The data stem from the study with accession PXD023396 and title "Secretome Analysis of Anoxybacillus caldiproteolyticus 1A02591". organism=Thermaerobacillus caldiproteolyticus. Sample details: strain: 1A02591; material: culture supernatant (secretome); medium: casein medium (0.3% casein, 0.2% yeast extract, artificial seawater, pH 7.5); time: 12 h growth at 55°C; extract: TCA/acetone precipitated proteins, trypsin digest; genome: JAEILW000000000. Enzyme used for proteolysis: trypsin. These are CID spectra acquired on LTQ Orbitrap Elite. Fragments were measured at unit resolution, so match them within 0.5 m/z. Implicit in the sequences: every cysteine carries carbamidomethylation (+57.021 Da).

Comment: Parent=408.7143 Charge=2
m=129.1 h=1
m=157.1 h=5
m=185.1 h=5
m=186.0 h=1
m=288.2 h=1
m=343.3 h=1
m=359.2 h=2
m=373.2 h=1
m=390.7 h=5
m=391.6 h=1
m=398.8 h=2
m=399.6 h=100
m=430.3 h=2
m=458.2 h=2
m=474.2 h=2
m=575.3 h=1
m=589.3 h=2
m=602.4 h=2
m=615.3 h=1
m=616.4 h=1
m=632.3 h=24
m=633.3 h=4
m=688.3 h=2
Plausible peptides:
1. AIGTDPSR	confident, 99%
Elemental formula: C33H57N11O13 | Monoisotopic mass: 815.4137 Da | Matched intensity: 83% | Backbone bonds with an ion: 3 of 7 | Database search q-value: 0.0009 | Protein match: DNA/RNA-binding domain of Phe-tRNA-synthetase-like protein (HNR31_001426, A0A7V9Z5X8) | Precursor neutral mass: 815.414 Da
Interpreted peaks: [(399.6, "precursor-18^2"), (632.3, "y6"), (185.1, "b2"), (633.3, "y6 iso1"), (430.3, "a5"), (474.2, "y4"), (359.2, "y3"), (458.2, "b5")]